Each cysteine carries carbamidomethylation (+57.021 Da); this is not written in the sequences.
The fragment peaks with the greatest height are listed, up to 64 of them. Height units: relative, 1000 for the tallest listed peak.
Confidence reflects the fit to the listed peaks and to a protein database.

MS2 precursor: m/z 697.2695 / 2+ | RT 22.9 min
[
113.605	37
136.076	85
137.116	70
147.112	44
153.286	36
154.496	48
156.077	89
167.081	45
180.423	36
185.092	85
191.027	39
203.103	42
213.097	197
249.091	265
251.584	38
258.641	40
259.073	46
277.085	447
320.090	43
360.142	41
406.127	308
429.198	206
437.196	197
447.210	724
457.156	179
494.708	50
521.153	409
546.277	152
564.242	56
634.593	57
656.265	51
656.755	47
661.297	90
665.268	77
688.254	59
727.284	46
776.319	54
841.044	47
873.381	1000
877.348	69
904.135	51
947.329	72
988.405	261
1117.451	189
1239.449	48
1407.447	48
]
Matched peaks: 156.077 -> y1 | 213.097 -> y2 | 447.210 -> y4 | 546.277 -> y5 | 661.297 -> y6 | 873.381 -> y8 | 437.196 -> y8++ | 988.405 -> y9 | 494.708 -> y9++ | 1117.451 -> y10 | 277.085 -> b2 | 406.127 -> b3 | 521.153 -> b4 | 947.329 -> b8 | 429.198 -> y4-H2O | 259.073 -> b2-H2O | 457.156 -> b4-CH4SO | 249.091 -> a2 | 665.268 -> parent-CH4SO++ | 688.254 -> parent-H2O++
Match: M[Oxidation]EEDPDDVPHGH, probability 99%
Mods: oxidation on M1
Formula: C56H80N16O24S
Theoretical neutral mass: 1392.5252 Da
Precursor mass error: -0.5 ppm
Matched intensity: 79%

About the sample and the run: Source species: Homo sapiens. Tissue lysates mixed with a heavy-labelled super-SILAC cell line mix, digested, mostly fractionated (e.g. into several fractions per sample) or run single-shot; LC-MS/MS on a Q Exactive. Precursor fragmentation: HCD.